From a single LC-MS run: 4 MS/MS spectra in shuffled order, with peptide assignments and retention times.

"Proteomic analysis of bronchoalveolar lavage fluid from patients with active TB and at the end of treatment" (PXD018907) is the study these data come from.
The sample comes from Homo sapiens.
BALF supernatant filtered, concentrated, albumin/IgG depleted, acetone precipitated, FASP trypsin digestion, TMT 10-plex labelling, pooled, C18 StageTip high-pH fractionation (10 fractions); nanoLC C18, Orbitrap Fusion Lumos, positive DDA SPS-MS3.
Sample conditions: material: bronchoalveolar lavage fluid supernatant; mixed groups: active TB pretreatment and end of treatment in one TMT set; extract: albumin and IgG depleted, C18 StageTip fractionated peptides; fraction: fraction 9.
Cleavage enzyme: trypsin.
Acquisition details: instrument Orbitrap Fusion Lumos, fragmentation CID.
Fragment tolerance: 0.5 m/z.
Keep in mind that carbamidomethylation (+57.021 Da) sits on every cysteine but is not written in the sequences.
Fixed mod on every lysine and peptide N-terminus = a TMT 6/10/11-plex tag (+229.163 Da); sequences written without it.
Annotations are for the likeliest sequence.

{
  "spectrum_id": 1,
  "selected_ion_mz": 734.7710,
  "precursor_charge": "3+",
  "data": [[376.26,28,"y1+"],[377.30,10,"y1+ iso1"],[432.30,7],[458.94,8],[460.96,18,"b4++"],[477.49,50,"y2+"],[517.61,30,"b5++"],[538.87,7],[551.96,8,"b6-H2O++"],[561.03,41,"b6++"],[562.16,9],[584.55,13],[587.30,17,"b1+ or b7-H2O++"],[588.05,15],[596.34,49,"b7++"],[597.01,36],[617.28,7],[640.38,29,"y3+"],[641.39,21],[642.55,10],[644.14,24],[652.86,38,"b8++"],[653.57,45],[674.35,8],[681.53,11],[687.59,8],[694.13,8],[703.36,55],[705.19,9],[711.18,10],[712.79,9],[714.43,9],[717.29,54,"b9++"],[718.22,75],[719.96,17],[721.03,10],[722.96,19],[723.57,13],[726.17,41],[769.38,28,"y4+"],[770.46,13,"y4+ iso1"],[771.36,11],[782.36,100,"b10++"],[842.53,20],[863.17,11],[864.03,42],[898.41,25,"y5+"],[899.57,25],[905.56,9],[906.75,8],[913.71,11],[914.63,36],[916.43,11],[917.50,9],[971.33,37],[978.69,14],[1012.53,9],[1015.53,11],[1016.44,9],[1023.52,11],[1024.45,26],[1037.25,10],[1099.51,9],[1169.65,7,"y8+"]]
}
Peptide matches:
1. KVSFLSALEEYTK | 99%
Recorded at 90.8 min

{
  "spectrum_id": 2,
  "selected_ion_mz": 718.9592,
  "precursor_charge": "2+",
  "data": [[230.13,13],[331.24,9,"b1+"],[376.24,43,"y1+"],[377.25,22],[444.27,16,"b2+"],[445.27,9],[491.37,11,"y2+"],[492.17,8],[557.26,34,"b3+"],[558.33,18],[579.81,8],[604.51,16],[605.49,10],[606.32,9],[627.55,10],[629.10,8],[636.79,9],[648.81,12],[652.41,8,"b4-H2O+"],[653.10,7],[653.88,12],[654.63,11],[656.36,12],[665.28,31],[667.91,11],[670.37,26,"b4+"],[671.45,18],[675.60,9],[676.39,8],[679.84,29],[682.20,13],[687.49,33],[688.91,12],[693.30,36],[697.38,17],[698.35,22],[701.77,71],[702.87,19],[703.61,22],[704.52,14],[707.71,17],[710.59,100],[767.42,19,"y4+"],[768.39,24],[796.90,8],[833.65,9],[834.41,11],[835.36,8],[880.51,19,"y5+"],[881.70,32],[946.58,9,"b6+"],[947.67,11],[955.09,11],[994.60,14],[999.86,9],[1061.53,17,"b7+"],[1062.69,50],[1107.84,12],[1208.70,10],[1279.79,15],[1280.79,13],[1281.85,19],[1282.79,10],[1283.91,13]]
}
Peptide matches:
1. TLIIYLDK | 99%
Recorded at 88.1 min

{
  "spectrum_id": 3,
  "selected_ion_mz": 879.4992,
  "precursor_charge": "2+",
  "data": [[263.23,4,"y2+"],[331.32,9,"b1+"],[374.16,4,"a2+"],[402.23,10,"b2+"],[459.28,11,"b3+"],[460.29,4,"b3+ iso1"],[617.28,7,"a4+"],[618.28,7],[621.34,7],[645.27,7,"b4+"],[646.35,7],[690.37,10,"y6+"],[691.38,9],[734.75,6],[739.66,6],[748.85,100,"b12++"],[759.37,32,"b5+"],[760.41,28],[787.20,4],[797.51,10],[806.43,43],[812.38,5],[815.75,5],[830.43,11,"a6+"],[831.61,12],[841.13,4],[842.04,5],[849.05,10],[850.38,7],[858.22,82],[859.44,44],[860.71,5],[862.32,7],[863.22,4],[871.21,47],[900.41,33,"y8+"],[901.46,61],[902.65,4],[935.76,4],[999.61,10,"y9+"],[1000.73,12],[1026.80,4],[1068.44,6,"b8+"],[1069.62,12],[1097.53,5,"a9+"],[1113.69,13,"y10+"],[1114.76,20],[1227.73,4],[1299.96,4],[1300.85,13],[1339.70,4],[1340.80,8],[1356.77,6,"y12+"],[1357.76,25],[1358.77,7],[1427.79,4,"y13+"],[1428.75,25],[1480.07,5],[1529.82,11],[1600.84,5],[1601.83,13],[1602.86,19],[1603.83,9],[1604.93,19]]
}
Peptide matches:
1. TAGWNVPIGTLRPF | 99%
Recorded at 96.1 min

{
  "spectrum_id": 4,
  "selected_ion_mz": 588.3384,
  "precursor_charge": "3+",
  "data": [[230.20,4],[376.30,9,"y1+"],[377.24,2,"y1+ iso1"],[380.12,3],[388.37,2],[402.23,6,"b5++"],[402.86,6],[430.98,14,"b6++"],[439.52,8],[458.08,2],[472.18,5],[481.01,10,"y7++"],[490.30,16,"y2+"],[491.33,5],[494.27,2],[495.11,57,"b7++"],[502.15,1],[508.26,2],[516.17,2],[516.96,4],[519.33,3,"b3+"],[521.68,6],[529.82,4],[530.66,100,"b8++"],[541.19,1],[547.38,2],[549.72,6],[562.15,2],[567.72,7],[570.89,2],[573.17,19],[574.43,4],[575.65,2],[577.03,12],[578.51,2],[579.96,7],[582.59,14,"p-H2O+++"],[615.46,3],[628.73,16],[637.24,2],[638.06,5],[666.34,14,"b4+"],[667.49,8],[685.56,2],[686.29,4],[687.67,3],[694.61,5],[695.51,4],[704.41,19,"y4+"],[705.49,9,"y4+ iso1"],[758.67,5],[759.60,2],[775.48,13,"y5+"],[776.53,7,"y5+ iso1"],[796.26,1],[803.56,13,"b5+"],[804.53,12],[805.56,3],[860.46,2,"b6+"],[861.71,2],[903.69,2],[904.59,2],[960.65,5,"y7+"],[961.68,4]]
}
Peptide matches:
1. AAFFHGQALTNK | 99%
Recorded at 59.4 min